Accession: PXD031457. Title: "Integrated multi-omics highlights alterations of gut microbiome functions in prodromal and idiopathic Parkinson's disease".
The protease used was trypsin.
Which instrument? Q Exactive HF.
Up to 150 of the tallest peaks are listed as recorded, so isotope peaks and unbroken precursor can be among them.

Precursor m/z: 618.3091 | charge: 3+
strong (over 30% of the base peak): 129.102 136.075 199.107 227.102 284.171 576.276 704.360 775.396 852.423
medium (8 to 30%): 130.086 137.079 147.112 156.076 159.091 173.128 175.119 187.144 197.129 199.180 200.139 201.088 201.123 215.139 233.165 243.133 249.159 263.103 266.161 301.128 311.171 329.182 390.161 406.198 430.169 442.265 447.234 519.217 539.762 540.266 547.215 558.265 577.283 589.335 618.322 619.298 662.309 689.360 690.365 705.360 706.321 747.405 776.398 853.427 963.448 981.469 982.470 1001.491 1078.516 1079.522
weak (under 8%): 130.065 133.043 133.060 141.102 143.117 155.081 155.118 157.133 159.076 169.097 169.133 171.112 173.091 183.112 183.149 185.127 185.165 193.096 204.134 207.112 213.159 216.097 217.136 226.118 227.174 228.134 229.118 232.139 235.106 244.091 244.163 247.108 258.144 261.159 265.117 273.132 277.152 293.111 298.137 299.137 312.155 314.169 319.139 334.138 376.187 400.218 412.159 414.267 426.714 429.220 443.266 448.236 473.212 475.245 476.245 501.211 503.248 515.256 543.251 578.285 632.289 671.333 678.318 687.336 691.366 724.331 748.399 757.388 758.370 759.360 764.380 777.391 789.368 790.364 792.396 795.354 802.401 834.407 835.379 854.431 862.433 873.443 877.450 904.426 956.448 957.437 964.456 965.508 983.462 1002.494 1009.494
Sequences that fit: {"KAEIFDAPEYIEYHK": 0.99}
Modifications: none
Elemental formula: C87H125N19O26
Calculated monoisotopic mass: 1851.9043 Da
Precursor mass error: +0.6 ppm
Intensity explained: 69%
Bonds covered: 13 of 14
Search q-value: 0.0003
Interpreted peaks:
129.102  y1-H2O
130.086  y1-NH3
136.075  imm(Y)
137.079  imm(Y) isotope
141.102  internal AP-CO
147.112  y1
169.097  internal AP
173.091  internal AE-CO
183.112  b2-NH3
199.107  internal PE-CO
200.139  b2
201.088  internal AE
215.139  internal EI-CO
227.102  internal PE
233.165  internal IF-CO
235.106  internal FD-CO
243.133  internal EI
249.159  internal YI-CO
261.159  internal IF
263.103  internal FD
265.117  internal EY-CO
266.161  y2-H2O
273.132  internal YH-CO
277.152  internal YI
284.171  y2
293.111  internal EY
298.137  internal APE
301.128  internal YH
311.171  b3-H2O
312.155  b3-NH3
314.169  internal AEI
329.182  b3
334.138  internal FDA
376.187  internal IFD
406.198  internal EYI
412.159  internal EYH-H2O
414.267  a4
426.714  y6++
429.220  y3-H2O
430.169  internal EYH
442.265  b4
443.266  b4 isotope
447.234  y3
448.236  y3 isotope
503.248  internal PEYI
539.762  y8++
540.266  y8++ isotope
543.251  internal IEYH
558.265  y4-H2O
576.276  y4
577.283  y4 isotope
578.285  y4 2nd isotope
589.335  b5
632.289  internal PEYIE
687.336  b6-NH3
689.360  y5
690.365  y5 isotope
691.366  y5 2nd isotope
704.360  b6
705.360  b6 isotope
747.405  a7
757.388  b7-H2O
758.370  b7-NH3
775.396  b7
776.398  b7 isotope
795.354  internal PEYIEY
834.407  y6-H2O
852.423  y6
853.427  y6 isotope
854.431  y6 2nd isotope
963.448  y7-H2O
964.456  y7-H2O isotope
981.469  y7
982.470  y7 isotope
1001.491  b9
1002.494  b9 isotope
1078.516  y8
1079.522  y8 isotope